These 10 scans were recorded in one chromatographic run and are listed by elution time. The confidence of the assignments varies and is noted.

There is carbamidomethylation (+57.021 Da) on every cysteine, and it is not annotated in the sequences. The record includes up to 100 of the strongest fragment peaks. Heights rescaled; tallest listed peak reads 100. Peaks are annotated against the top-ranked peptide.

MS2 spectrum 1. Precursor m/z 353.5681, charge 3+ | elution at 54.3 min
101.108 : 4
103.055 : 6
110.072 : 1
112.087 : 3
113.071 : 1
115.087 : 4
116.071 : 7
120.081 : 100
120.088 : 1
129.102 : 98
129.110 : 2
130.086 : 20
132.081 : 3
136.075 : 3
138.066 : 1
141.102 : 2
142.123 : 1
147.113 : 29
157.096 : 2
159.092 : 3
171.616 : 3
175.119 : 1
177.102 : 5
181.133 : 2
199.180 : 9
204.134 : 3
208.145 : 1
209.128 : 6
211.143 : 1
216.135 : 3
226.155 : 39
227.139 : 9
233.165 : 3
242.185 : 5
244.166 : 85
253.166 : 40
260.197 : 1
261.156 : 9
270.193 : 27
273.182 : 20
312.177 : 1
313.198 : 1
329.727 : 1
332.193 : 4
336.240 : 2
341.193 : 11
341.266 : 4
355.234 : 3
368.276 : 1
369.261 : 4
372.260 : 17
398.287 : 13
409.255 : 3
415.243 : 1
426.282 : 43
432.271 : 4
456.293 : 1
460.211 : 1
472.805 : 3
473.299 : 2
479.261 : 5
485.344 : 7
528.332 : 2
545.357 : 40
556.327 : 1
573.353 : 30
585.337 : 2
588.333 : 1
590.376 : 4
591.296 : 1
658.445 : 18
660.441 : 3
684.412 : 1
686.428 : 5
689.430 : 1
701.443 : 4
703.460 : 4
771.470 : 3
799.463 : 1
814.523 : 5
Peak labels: 101.108 immonium K, 112.087 immonium R-NH3, 120.081 immonium F, 129.102 y1-H2O, 130.086 y1-NH3, 147.113 y1, 157.096 int VG, 226.155 y2-H2O, 227.139 y2-NH3, 242.185 int LK, 244.166 y2, 253.166 b2-NH3, 270.193 b2, 313.198 int RVG, 341.266 a3, 355.234 y3-NH3, 369.261 b3, 372.260 y3, 398.287 a4, 409.255 b4-NH3, 426.282 b4, 456.293 b8++, 472.805 y8++, 485.344 y4, 545.357 a5, 556.327 b5-NH3, 573.353 b5, 686.428 b6, 689.430 y6, 771.470 y7-NH3, 814.523 b7
Top hit: LRVGFLKPK isolated at M+1, secure

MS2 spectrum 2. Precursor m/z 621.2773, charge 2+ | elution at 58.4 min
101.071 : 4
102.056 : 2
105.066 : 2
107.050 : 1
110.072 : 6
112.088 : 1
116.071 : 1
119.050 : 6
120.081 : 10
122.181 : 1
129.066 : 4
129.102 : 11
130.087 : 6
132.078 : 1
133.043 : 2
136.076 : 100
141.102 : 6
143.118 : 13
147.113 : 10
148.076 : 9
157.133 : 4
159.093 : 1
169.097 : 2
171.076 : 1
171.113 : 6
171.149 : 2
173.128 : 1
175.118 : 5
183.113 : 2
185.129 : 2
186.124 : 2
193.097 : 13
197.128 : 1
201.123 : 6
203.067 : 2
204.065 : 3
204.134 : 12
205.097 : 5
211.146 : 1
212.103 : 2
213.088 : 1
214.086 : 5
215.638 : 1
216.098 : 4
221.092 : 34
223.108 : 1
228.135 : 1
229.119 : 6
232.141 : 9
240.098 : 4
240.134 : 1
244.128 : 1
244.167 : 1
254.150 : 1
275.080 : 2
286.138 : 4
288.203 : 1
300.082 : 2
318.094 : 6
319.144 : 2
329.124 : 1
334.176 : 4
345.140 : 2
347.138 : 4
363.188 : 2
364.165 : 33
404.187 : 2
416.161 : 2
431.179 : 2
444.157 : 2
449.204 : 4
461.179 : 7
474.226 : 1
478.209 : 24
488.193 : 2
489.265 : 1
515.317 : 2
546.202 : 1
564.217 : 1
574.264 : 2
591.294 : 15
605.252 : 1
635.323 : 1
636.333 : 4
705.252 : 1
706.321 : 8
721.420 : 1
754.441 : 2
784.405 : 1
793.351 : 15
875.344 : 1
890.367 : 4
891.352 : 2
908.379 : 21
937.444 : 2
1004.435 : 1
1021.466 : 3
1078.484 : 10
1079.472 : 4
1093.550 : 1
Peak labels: none made
Top hit: not identified

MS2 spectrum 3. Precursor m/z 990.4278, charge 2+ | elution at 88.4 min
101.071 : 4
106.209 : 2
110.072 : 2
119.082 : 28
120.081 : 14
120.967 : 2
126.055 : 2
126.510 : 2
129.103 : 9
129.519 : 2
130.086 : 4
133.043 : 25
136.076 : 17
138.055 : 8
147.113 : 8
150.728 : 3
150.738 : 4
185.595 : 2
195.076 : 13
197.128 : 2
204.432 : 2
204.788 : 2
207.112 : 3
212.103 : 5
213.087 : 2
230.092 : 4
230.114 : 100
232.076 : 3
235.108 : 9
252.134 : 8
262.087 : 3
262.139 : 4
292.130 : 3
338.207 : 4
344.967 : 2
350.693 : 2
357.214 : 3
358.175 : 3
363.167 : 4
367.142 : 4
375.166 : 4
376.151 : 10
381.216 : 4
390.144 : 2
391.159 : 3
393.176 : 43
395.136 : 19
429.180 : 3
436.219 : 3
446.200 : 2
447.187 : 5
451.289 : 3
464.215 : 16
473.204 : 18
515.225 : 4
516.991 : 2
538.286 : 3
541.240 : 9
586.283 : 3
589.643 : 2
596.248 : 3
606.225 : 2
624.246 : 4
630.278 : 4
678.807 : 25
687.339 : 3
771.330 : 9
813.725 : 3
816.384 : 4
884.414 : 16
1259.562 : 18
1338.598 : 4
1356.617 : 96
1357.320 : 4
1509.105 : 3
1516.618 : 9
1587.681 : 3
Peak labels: 101.071 immonium Q, 120.081 immonium F, 129.103 y1-H2O, 130.086 y1-NH3, 133.043 immonium C(cam), 136.076 immonium Y, 147.113 y1, 207.112 int YA-CO, 212.103 b2-H2O, 213.087 b2-NH3, 230.114 b2, 232.076 int AC, 235.108 int YA, 292.130 int QY, 358.175 int PP(+15.99)F, 363.167 int QYA, 375.166 b3-H2O, 376.151 b3-NH3, 381.216 y3, 393.176 b3, 395.136 int YAC, 436.219 a4, 446.200 b4-H2O, 447.187 b4-NH3, 464.215 b4, 473.204 int PP(+15.99)FD, 541.240 y4, 586.283 int PP(+15.99)FDL, 596.248 a5, 606.225 b5-H2O, 624.246 b5, 630.278 y10++, 678.807 y11++, 687.339 int PP(+15.99)FDLT, 771.330 y6, 884.414 y7, 1259.562 y10, 1338.598 y11-H2O, 1356.617 y11, 1516.618 y12, 1587.681 y13
Top hit: TQYACPP(+15.99)FDLTECSFK, favoured

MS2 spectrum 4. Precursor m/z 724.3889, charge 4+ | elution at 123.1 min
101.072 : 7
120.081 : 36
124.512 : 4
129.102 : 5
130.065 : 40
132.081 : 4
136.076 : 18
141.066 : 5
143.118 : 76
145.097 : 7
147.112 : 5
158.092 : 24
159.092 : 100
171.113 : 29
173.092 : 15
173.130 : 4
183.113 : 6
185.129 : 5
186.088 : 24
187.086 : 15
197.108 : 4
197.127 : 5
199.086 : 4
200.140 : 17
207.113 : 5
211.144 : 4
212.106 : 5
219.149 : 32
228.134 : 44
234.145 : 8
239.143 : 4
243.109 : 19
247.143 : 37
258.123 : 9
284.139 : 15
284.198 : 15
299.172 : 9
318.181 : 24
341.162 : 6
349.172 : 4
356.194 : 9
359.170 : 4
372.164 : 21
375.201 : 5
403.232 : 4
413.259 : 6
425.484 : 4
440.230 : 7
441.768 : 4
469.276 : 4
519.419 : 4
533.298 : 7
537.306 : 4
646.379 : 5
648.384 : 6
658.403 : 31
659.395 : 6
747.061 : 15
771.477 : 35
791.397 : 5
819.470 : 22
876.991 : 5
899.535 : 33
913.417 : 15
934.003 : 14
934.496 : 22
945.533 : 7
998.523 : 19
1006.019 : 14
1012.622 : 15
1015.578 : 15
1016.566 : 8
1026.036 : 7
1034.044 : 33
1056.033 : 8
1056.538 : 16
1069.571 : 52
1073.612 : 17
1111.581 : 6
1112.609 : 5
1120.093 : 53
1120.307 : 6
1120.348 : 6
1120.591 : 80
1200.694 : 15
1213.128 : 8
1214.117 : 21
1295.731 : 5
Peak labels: 101.072 immonium Q, 129.102 y1-H2O, 143.118 a2, 145.097 int TA-CO, 147.112 y1, 158.092 int NA-CO, 159.092 immonium W, 171.113 b2, 173.092 int TA, 186.088 int NA, 200.140 int IN-CO, 228.134 int IN, 258.123 int AW, 284.139 int WP, 284.198 b3, 299.172 int INA, 341.162 int AWT-H2O, 356.194 int QIN, 359.170 int AWT, 372.164 int NAW, 413.259 y3-H2O, 441.768 y7-NH3++, 469.276 b5, 648.384 y10++, 658.403 y5, 747.061 y18+++, 771.477 y6, 819.470 y12++, 876.991 y13++, 899.535 y7, 934.003 y14++, 998.523 y15++, 1012.622 y8, 1034.044 y16++, 1069.571 y17++, 1111.581 y18-NH3++, 1120.093 y18++, 1120.591 y18++ isotope, 1213.128 y19++
Top hit: GLINAWTAAENDRWPWIQINLQRK isolated at M+1, secure

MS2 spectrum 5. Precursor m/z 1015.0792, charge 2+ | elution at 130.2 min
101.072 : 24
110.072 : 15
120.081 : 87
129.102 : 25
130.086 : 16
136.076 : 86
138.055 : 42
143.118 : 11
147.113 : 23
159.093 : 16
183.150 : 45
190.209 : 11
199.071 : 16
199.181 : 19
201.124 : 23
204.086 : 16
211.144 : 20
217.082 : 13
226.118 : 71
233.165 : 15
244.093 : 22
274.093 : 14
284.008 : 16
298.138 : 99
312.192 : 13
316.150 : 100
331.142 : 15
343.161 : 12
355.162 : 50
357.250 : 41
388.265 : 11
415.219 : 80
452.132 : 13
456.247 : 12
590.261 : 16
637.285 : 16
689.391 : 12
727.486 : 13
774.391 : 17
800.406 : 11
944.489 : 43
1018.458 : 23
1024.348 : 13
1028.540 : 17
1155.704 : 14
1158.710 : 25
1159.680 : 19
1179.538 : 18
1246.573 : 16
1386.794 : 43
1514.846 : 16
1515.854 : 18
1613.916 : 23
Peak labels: 101.072 immonium Q, 120.081 immonium F, 129.102 y1-H2O, 130.086 y1-NH3, 147.113 y1, 183.150 int LP-CO, 199.071 b2-H2O, 201.124 int TV, 211.144 int LP, 217.082 b2, 244.093 int QD, 298.138 b3-H2O, 316.150 b3, 343.161 int VQD, 357.250 y3, 415.219 b4, 456.247 int VQDL, 727.486 y6, 1158.710 y10, 1386.794 y12, 1514.846 y13, 1515.854 y13 isotope, 1613.916 y14
Top hit: DTVVVQDLGNIFTRLPLK isolated at M+1, secure

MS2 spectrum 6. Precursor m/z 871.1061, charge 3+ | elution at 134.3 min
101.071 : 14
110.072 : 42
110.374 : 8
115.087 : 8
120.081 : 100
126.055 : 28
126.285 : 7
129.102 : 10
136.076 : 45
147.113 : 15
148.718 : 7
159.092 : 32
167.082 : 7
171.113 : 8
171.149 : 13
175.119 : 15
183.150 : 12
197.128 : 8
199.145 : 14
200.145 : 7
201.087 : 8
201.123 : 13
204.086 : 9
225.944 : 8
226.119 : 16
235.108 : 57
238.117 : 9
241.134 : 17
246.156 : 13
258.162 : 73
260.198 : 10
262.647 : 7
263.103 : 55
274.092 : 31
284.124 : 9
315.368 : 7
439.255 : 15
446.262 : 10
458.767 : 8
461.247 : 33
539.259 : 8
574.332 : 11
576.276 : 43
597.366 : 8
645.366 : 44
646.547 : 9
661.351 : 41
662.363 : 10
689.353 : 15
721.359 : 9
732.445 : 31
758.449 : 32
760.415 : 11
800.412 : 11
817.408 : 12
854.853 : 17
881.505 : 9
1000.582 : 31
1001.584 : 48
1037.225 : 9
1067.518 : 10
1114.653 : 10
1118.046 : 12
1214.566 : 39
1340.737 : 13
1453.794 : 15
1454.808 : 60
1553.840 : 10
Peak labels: 101.071 immonium Q, 110.072 immonium H, 120.081 immonium F, 136.076 immonium Y, 175.119 y1, 235.108 a2, 246.156 y2, 263.103 b2, 576.276 y6, 689.353 y7, 817.408 y8, 1067.518 y10, 1118.046 b21++, 1214.566 y11
Top hit: DFISLGLQDGHLVFSYQLGSGEAR isolated at M+2, probable

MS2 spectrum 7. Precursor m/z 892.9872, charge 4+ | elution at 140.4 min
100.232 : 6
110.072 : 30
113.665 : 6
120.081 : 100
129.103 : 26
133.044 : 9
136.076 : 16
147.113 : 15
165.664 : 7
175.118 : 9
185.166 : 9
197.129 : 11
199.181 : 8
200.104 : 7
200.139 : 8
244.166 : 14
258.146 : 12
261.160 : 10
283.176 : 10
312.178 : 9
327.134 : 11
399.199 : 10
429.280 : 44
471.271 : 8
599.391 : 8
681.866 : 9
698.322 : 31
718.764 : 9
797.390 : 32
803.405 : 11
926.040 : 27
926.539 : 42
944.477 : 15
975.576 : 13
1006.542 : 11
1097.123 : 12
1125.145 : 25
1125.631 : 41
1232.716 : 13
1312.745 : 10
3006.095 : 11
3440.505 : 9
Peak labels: 110.072 immonium H, 120.081 immonium F, 129.103 y1-H2O, 133.044 immonium C(cam), 147.113 y1, 258.146 int EK, 261.160 int FL, 283.176 int PGK, 399.199 b7++, 429.280 y4, 599.391 y6, 698.322 b6, 797.390 b7, 926.040 y18++, 926.539 y18++ isotope, 975.576 y19++, 1125.145 y22++
Top hit: HDFLGQVFCTLGEIVGSQGSRLEKPIVGIPGKK isolated at M+2, probable

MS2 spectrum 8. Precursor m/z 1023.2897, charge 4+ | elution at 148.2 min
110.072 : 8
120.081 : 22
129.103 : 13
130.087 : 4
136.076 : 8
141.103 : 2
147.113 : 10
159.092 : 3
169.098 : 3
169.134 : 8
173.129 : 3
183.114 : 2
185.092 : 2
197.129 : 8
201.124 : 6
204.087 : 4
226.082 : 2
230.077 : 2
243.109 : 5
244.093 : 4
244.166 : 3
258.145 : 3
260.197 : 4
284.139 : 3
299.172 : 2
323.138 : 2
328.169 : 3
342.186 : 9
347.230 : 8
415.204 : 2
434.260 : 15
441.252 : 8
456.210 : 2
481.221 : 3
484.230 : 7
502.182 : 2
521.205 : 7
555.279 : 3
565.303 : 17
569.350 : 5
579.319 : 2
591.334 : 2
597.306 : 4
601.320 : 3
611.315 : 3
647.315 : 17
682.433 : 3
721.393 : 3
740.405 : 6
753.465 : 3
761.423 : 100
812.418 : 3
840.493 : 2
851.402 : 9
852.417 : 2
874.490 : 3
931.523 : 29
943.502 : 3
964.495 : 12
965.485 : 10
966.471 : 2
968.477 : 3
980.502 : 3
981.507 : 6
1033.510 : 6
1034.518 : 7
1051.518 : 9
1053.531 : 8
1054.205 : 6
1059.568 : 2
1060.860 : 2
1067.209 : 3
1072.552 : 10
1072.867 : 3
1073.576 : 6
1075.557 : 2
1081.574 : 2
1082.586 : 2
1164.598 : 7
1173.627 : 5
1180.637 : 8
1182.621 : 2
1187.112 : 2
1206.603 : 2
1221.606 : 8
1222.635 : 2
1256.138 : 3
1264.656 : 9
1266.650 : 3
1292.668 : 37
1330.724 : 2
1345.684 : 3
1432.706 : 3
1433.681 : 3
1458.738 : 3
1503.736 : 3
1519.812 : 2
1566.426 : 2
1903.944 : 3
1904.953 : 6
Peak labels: 120.081 immonium F, 129.103 y1-H2O, 130.087 y1-NH3, 147.113 y1, 159.092 immonium W, 258.145 int SLG, 260.197 y2, 299.172 int QGI, 342.186 int PML, 347.230 y3, 434.260 y4, 441.252 int PMLV, 565.303 y5, 611.315 b11++, 647.315 b5, 851.402 b7, 964.495 b8, 1033.510 b9-H2O, 1034.518 b9-H2O isotope, 1051.518 b9, 1164.598 b10, 1221.606 b11, 1292.668 b12
Top hit: DRFIDGFISLGAPWGGSIKPMLVLASGDNQGIPIMSSIK isolated at M+2, favoured / DRFIDGFISLGAPWGGSIKPMLVLASGDN(+0.98)QGIPIMSSIK isolated at M+1, outside chance
Either deamidation, or the instrument picked a heavier isotope.

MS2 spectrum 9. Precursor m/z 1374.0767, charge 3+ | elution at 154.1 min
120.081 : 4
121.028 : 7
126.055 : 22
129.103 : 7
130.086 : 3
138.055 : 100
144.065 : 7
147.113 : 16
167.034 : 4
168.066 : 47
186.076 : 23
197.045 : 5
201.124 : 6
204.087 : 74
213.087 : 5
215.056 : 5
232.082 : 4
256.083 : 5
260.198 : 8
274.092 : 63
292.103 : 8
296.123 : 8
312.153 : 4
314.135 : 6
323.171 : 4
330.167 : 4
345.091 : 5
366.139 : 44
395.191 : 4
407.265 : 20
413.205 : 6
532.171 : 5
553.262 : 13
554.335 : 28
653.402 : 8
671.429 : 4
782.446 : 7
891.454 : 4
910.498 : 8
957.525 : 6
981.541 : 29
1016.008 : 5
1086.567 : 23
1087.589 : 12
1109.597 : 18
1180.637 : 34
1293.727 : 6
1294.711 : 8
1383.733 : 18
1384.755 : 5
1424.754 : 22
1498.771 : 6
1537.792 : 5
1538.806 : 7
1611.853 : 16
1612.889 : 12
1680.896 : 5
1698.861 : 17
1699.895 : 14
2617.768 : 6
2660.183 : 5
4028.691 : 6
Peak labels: 120.081 immonium F, 129.103 y1-H2O, 130.086 y1-NH3, 147.113 y1, 213.087 b2-H2O, 260.198 y2, 296.123 int PDT-H2O, 312.153 b3-H2O, 314.135 int PDT, 330.167 b3, 407.265 y3, 413.205 int PTVD, 554.335 y4, 653.402 y5, 782.446 y6, 910.498 y7, 957.525 b9, 981.541 y8, 1086.567 b10, 1109.597 y9, 1180.637 y10, 1293.727 y11, 1383.733 b13, 1424.754 y12, 1498.771 b14, 1611.853 b15, 1680.896 b16-H2O, 1698.861 b16
Top hit: ETVLSALSREPTVDISPDTVGTLSLIMLAQAQEVFFLK isolated at M+1, secure

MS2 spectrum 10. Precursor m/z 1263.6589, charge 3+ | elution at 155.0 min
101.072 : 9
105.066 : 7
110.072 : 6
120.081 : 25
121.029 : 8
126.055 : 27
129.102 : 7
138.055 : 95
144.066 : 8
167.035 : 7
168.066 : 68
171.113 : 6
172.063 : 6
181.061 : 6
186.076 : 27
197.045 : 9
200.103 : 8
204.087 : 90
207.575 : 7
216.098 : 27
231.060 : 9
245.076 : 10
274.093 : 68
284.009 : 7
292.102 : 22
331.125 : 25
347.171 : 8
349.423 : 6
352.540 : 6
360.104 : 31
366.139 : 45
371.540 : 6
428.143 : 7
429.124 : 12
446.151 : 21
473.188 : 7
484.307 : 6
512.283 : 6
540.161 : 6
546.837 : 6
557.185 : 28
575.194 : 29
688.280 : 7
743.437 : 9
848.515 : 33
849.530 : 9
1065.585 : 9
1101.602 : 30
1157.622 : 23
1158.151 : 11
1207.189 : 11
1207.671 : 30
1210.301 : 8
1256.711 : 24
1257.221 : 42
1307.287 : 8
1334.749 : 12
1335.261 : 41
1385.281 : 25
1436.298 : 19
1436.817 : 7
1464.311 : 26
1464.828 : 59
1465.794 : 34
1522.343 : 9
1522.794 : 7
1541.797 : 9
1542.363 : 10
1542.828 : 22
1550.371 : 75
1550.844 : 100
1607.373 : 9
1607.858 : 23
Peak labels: 101.072 immonium Q, 110.072 immonium H, 200.103 int AGA, 216.098 b2, 331.125 b3, 360.104 int DDE, 428.143 b4-H2O, 429.124 b4-NH3, 446.151 b4, 473.188 int DDEI, 557.185 b5-H2O, 575.194 b5, 688.280 b6, 848.515 y7, 1101.602 y20++, 1158.151 y21++, 1207.671 y22++, 1257.221 y23++, 1335.261 y25++, 1436.298 y27++, 1464.828 y28++, 1522.343 y29++, 1550.844 y30++, 1607.373 y31++
Top hit: SQDDEIGDGTTGVVVLAGALLEEAEQ(+0.98)LLDRGIHPIR isolated at M+1, favoured / SQDDEIGDGTTGVVVLAGALLEEAEQLLDRGIHPIR isolated at M+2, outside chance
Either deamidation, or the instrument picked a heavier isotope.

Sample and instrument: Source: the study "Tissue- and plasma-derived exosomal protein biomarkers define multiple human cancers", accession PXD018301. Species in the dataset: Homo sapiens and Mus musculus. The study profiles the proteome of exosomes and exomeres from cancer cell lines, tissue explants, plasma and other bodily fluids to find pan-exosome markers and cancer-specific exosomal protein biomarkers. The sample: material: exosomes from cell culture supernatant; extract: sequential ultracentrifugation, tryptic digest. enzyme=trypsin. The technique used to fragment the peptides was HCD.